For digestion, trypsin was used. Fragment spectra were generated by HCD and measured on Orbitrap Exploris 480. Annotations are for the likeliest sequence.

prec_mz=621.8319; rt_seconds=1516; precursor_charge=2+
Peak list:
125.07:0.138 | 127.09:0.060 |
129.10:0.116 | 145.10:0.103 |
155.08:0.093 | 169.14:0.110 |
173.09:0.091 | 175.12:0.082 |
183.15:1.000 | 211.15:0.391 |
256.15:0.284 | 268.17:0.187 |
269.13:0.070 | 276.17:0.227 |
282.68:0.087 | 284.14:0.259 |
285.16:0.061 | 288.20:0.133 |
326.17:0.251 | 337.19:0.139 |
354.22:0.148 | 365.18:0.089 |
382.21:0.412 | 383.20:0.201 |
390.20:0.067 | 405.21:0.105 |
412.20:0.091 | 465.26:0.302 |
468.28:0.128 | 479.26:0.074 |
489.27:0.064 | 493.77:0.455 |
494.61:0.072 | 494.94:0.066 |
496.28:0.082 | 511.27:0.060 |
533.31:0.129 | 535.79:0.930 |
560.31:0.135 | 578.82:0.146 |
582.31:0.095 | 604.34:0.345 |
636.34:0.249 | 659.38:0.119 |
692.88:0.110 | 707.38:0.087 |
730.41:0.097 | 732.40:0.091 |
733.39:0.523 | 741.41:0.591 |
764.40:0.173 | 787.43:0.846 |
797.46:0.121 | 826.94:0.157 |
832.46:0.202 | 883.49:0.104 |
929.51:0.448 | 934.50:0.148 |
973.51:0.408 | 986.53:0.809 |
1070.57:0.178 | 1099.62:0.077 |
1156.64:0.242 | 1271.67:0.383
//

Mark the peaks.
ion	m/z
y4	390.20
y5	489.27
y6	560.31
y7	659.38
y8	730.41
y9	787.43
y10	973.51
y11	1070.57
y11++	535.79
b2	173.09
y1-H2O	129.10
b2-H2O	155.08
a2	145.10
int. PWGA	412.20
int. PWGAVA	582.31

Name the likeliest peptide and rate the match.
ATPWGAVAVAGDK
Confidence: confident

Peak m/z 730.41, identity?
Assignment for m/z 730.41: y8, i.e. the last 8 residues (AVAVAGDK), charge 1+.